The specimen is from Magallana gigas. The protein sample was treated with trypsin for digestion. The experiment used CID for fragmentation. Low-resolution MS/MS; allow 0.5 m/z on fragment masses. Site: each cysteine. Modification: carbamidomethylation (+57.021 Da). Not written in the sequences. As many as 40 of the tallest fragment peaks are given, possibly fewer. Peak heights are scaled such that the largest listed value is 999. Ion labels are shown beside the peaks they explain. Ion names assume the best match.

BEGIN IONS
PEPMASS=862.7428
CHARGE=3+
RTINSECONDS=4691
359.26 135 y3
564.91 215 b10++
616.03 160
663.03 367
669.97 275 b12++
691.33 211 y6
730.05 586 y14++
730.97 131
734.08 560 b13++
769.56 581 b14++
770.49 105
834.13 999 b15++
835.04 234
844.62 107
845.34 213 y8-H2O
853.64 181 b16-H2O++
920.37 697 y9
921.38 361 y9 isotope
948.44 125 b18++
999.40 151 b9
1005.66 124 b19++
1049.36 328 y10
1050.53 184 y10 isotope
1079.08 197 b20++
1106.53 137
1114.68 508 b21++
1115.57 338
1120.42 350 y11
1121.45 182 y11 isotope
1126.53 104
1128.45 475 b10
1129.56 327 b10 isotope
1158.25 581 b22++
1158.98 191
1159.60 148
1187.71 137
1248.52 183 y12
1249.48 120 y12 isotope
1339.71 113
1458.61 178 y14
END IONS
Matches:
* GRPVVGCCIEPIQAEGGDNFASPR | 0.90
PTMs: only the fixed ones
Molecular formula: C108H172N34O36S2
Calculated mass: 2585.2115 Da
Measured neutral mass: 2585.207 Da
Stretches of unproven order: G1-I9, P11-I12, G16-D18, P23-R24